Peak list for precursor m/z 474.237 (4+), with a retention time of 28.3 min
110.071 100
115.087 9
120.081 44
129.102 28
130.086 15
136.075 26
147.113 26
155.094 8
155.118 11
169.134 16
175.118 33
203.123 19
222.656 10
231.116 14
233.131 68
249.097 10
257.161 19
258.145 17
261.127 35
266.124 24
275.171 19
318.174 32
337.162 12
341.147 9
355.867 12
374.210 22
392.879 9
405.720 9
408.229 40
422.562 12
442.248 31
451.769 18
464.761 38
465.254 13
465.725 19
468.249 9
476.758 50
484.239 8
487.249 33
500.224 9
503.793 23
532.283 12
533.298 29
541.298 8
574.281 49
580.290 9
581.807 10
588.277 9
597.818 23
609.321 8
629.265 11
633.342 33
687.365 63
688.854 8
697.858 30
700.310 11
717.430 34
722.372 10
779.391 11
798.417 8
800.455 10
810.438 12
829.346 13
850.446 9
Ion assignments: none made
Plausible peptides: no reliable match
Precursor neutral mass: 1892.919 Da

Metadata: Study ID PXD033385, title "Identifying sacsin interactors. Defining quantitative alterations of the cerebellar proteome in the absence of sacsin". Organisms in this study: Homo sapiens and Mus musculus. Conditions of this sample: strain: C57BL/6; material: cerebellum; genotype: Sacs knockout; extract: whole tissue lysate (8 M urea); method: Orbitrap Exploris 480. Peptides were generated by digestion with trypsin. The experiment used HCD for fragmentation.